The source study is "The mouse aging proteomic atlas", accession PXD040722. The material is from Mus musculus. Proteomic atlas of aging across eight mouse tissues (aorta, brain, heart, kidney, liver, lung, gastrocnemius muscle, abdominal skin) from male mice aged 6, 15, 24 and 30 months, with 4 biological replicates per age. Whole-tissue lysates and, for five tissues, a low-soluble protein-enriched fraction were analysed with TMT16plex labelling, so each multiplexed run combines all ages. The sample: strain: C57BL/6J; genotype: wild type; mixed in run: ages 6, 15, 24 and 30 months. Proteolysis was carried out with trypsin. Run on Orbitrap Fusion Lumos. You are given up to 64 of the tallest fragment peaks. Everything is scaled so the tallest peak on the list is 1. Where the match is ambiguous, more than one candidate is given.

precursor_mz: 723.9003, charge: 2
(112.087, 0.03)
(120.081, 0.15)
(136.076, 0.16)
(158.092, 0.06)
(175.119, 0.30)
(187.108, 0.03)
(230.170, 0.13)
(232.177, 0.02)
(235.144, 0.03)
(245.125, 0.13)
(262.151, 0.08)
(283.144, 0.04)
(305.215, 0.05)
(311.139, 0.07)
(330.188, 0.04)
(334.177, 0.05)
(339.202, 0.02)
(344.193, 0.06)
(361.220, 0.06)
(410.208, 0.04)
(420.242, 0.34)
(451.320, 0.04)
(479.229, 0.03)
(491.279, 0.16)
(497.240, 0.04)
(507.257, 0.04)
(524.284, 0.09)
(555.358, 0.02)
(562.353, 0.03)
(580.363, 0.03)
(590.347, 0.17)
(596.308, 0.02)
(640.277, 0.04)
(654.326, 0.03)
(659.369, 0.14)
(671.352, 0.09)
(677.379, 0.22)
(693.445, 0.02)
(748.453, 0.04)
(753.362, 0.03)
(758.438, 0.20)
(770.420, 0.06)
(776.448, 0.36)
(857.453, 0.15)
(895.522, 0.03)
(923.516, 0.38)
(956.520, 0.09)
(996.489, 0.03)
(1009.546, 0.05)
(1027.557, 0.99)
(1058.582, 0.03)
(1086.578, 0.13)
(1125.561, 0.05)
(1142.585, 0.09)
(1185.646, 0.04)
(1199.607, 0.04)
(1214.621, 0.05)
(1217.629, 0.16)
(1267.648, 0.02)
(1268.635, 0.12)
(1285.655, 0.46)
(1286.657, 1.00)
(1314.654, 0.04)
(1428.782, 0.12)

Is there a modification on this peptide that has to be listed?
Affirmative: a TMTpro tag on the N-terminus.

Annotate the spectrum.
mz,ion
175.119,y(1) +R
262.151,y(2) +S
361.220,y(3) +V
524.284,y(4) +Y
671.352,y(5) +F
770.420,y(6) +V
857.453,y(7) +S
956.520,y(8) +V
1027.557,y(9) +A
420.242,b(1) +[TMTpro]-D
491.279,b(2) +A
590.347,b(3) +V
677.379,b(4) +S
776.448,b(5) +V
923.516,b(6) +F
1086.578,b(7) +Y
1185.646,b(8) +V
158.092,y(1)-NH3
245.125,y(2)-NH3
344.193,y(3)-NH3
507.257,y(4)-NH3
654.326,y(5)-NH3
1009.546,y(9)-H2O
659.369,b(4)-H2O
758.438,b(5)-H2O
562.353,a(3)
748.453,a(5)
895.522,a(6)
1058.582,a(7)
187.108,int VS
283.144,int FY-CO
311.139,int FY
334.177,int SVF
410.208,int VFY
497.240,int SVFY
112.087,R-NH3 immonium
120.081,F immonium
136.076,Y immonium
305.215,tag ion

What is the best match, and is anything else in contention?
[TMTpro]-DAVSVFYVSR 0.99

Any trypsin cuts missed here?
It has none.

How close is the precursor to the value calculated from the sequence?
Theory gives m/z 723.8992; the error is then +1.5 ppm.

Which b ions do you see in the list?
b1, b2, b3, b4, b5, b6, b7 and b8.